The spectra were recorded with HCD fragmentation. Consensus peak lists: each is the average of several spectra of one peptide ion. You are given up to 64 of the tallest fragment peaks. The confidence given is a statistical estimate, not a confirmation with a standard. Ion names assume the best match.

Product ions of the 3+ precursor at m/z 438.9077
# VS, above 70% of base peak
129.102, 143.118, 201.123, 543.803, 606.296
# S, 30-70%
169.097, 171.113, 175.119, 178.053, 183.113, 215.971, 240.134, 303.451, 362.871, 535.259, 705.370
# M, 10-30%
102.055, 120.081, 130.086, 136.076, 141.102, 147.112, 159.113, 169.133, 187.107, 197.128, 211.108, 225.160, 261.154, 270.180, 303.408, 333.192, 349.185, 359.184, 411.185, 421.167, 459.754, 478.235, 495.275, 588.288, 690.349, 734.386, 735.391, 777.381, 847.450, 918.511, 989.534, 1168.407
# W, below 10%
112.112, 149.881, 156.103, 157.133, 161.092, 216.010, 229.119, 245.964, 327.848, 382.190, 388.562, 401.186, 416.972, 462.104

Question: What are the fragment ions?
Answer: {"y1 +K": 147.11, "y4 +AME": 478.24, "y6 +QK": 734.39, "y7 +I": 847.45, "y8 +A": 918.51, "y8²⁺": 459.75, "y9 +A": 989.53, "y9²⁺": 495.28, "y10²⁺ +P": 543.80, "y10³⁺": 362.87, "b2 +EV": 229.12, "y1-H2O": 129.10, "y1-NH3": 130.09, "y6-NH3²⁺": 359.18, "b2-H2O": 211.11, "a1": 102.06, "a2": 201.12, "internal PAA": 240.13}

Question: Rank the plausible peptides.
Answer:
#1 EVPAAIQKAMEK, almost certain